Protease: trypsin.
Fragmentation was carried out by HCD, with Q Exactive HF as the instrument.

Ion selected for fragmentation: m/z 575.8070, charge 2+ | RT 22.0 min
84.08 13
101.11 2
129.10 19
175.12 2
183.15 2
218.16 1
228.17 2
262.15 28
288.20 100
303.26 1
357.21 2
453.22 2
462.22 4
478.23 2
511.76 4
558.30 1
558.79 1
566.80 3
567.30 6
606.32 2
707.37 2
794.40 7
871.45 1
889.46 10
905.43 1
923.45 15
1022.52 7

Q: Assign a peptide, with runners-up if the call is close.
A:
- KVESTKTDSR [99%]

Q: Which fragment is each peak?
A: y1+ 175.12 | y2+ 262.15 | y4+ 478.23 | y5+ 606.32 | y6+ 707.37 | y7+ 794.40 | y8+ 923.45 | y8++ 462.22 | y9+ 1022.52 | y9++ 511.76 | b2+ 228.17 | b3+ 357.21 | b8+ 889.46 | y8-H2O+ 905.43 | y8-H2O++ 453.22 | b8-H2O+ 871.45 | a1+ 101.11 | p-H2O++ 566.80 | p-NH3++ 567.30 | imm. K-NH3 84.08